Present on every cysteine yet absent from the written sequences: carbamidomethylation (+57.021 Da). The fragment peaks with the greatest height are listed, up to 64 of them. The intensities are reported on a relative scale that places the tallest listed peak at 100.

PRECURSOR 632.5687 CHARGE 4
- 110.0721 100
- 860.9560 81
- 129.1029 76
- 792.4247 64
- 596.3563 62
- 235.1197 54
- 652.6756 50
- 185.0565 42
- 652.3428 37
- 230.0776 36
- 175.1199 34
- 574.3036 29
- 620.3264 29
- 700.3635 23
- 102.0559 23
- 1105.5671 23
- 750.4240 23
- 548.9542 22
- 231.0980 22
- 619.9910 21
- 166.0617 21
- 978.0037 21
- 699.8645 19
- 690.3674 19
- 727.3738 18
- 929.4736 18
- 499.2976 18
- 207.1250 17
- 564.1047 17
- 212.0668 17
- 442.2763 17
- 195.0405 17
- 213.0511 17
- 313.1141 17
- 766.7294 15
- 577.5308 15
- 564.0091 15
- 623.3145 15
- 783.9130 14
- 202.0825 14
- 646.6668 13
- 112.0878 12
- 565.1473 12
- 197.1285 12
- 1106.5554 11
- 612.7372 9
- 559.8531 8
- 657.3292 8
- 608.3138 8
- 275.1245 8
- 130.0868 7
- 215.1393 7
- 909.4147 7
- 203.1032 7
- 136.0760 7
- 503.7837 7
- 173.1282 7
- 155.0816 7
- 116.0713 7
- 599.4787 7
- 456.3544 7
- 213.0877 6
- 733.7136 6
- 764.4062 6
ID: DNTELPHHGKHRPEEGPPGPLGR 99%
Formula: C108H167N37O34 | Theoretical neutral mass: 2526.2476 Da | Share of listed intensity explained: 69% | Protein match: Phosphatidylinositol 3,4,5-trisphosphate 5-phosphatase 1 (INPP5D, Q92835) | Neutral mass: 2526.246 Da | Order taken from the database: D1-N2, T3-L5, G9-K10, H11-R12, P13-E15, G16-P17, P20-G22
Interpreted peaks:
102.0559 Imm-E
110.0721 Imm-H
112.0878 Imm-R-NH3
155.0816 internal GP
175.1199 y1
202.0825 a2
203.1032 internal TE-CO
207.1250 internal PH-CO
212.0668 b2-H2O
213.0511 b2-NH3
213.0877 internal TE-H2O
230.0776 b2
231.0980 internal TE
235.1197 internal PH
275.1245 internal HH
313.1141 b3-H2O
442.2763 y4
499.2976 y5
574.3036 y16+++
596.3563 y6
619.9910 y17+++
620.3264 y17+++ iso1
652.3428 y18+++
652.6756 y18+++ iso1
699.8645 y13++
700.3635 y13++ iso1
750.4240 y8
766.7294 y21+++
783.9130 y15-NH3++
792.4247 y15++
860.9560 y16++
909.4147 b16-NH3++
929.4736 y17++
978.0037 y18++
1105.5671 y11

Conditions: Sample species: Homo sapiens. Conditions of this sample: material: peripheral blood mononuclear cells; treatment: untreated control; extract: cytoplasmic proteins; method: LC-MS/MS, Q Exactive. Proteins were subjected to digestion with trypsin. Fragmentation = HCD.